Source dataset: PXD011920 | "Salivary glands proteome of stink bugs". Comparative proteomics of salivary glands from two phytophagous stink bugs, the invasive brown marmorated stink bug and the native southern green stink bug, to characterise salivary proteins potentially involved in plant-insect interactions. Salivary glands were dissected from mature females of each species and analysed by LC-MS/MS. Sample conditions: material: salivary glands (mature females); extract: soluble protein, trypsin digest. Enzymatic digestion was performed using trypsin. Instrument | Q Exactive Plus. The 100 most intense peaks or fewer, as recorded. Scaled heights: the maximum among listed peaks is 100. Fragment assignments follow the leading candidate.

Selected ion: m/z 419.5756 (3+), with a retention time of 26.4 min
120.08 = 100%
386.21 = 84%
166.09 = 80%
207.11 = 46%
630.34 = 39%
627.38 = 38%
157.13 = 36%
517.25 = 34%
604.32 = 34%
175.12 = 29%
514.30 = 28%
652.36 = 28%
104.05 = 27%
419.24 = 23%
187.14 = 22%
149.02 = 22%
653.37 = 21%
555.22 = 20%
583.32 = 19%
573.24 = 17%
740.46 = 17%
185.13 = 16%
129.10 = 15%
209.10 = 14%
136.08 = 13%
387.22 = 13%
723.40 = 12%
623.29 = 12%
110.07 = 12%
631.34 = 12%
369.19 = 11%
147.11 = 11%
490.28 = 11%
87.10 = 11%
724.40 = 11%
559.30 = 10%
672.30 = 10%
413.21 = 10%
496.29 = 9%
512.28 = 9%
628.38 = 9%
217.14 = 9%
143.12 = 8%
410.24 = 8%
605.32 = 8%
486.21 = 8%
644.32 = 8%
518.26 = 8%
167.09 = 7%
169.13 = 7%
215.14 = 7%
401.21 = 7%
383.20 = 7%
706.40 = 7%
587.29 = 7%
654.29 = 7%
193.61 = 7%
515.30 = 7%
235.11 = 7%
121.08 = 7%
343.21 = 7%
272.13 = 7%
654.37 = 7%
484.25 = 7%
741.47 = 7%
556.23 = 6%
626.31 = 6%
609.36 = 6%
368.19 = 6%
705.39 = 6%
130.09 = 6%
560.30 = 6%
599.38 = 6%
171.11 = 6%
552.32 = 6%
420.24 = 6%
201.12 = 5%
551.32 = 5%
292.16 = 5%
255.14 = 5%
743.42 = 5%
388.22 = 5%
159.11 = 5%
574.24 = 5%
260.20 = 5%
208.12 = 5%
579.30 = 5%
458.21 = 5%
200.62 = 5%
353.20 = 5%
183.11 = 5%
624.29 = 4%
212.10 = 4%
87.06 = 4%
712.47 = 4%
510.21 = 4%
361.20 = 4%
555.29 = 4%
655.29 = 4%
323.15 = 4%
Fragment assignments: y1 (175.12) | y3 (386.21) | y3 2+ (193.61) | y4 (517.25) | y5 (630.34) | y6 (743.42) | b4 (401.21) | b5 (514.30) | b6 (627.38) | b7 (740.46) | y2-NH3 (272.13) | y3-NH3 (369.19) | b4-H2O (383.20) | b5-H2O (496.29) | b6-H2O (609.36) | a6 (599.38) | a7 (712.47) | immonium N (87.06) | immonium M (104.05) | y3 13C (387.22) | y3 13C2 (388.22) | b5 13C (515.30) | y4 13C (518.26) | b6 13C (628.38) | y5 13C (631.34) | b7 13C (741.47)
Likeliest peptide: KGQSLIIMPNR, probability 99%
Chemical formula: C54H97N17O15S | Matched intensity: 32% | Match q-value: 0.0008